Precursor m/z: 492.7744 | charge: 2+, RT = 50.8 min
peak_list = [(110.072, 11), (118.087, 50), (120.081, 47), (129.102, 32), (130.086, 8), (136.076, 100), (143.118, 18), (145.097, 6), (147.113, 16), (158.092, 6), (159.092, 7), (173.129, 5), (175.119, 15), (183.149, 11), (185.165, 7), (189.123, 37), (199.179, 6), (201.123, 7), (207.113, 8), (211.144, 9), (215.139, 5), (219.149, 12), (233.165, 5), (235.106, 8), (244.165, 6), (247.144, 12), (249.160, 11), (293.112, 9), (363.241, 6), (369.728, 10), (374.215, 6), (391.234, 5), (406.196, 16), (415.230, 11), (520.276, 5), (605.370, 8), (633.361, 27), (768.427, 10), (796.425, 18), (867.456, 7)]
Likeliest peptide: KVYELYAV (0.99)
Modified residues: none | Molecular formula: C48H73N9O13 | Error: +1.5 ppm | Bond coverage: 5 of 7 | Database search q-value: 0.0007 | Protein: Transmembrane protein 11, mitochondrial (Tmem11, Q8BK08) | Position in protein: 183-190 | Protein's organism: Mus musculus | Precursor neutral mass: 983.534 Da | Stretches of unproven order: K1-Y3
Ions assigned: 118.087 is y(1), 136.076 is Imm-Y, 189.123 is y(2), 207.113 is YA-CO internal, 211.144 is b(2)-NH3, 235.106 is YA internal, 293.112 is YE internal, 363.241 is a(3), 391.234 is b(3), 406.196 is YEL internal, 520.276 is b(4), 633.361 is b(5), 768.427 is a(6), 796.425 is b(6), 867.456 is b(7)

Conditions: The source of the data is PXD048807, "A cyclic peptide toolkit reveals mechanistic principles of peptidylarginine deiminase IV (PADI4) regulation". Origin (species): Mus musculus. Recorded for this sample: strain: E14 mouse embryonic stem cells; material: cell lysate; genotype: stable expression of human PADI4; extract: cyclic peptide pull-down. Enzyme used for proteolysis: trypsin. How were the spectra acquired? On Q Exactive, using HCD.